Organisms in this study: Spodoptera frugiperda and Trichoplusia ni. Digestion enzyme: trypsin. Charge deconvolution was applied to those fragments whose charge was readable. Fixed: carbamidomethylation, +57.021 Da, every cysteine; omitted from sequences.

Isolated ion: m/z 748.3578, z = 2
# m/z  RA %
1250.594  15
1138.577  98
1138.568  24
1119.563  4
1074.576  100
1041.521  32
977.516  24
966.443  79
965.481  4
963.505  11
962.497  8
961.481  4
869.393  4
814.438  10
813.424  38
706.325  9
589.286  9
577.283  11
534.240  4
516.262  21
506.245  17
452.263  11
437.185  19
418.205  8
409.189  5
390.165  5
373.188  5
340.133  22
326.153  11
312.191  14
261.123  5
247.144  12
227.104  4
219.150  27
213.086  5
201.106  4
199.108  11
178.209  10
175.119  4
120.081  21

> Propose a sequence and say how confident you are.
1) EPMPPMPSLPPM(+15.99)R	0.99

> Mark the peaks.
175.119  y1
199.108  a2
227.104  b2
326.153  int PMP
340.133  b3-H2O
437.185  b4-H2O
452.263  y4-CH4SO
516.262  y4
534.240  b5-H2O
813.424  y7
1041.521  y9
1074.576  y10-CH4SO
1138.577  y10

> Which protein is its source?
RNA-binding protein lark isoform X1 (LOC118271581, A0A2H1VW38, Spodoptera frugiperda), residues 273 to 285; the same sequence is also encoded elsewhere (other genes: 1).

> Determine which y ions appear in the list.
y1, y4, y7, y9 and y10.